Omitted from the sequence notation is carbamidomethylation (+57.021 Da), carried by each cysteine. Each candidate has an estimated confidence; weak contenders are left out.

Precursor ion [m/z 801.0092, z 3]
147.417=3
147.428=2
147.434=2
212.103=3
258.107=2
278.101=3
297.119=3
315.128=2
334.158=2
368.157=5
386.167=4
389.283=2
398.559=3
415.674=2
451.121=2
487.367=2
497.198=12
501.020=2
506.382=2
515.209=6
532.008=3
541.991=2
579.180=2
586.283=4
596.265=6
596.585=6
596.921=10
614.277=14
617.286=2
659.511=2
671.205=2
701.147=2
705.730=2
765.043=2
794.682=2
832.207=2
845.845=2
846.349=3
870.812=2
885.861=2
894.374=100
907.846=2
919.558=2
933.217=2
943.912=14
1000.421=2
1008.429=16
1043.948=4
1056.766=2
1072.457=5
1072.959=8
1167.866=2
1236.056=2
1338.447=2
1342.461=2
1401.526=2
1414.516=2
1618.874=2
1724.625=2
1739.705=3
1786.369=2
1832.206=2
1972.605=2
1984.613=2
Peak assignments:
mz,ion
617.286,y_5
845.845,y_15²⁺
894.374,y_16²⁺ +P
943.912,y_17²⁺ +V
1008.429,y_18²⁺ +E
1043.948,y_19²⁺ +A
1072.457,y_20²⁺ +G
258.107,b_3 +EGA
315.128,b_4 +G
386.167,b_5 +A
515.209,b_6 +E
614.277,b_7 +V
885.861,y_16-NH3²⁺
297.119,b_4-H2O
368.157,b_5-H2O
497.198,b_6-H2O
596.265,b_7-H2O
586.283,a_7
846.349,y_15²⁺ M+1
1072.959,y_20²⁺ M+1
Proposed peptide: EGAGAEVPPAACGCEGRDPDTER
Confidence in the match: highly likely
Chemical formula: C94H149N31O39S2
Monoisotopic mass: 2400.0070 Da
Precursor error: -0.5 ppm
Explained intensity: 66%
Backbone bonds with an ion: 7 of 22
Precursor neutral mass: 2400.006 Da

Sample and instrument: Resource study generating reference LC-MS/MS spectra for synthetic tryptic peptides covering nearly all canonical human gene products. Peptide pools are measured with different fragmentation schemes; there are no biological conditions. Recorded for this sample: run type: standard. MS/MS fragmentation: HCD. The sample consists of synthetic peptides.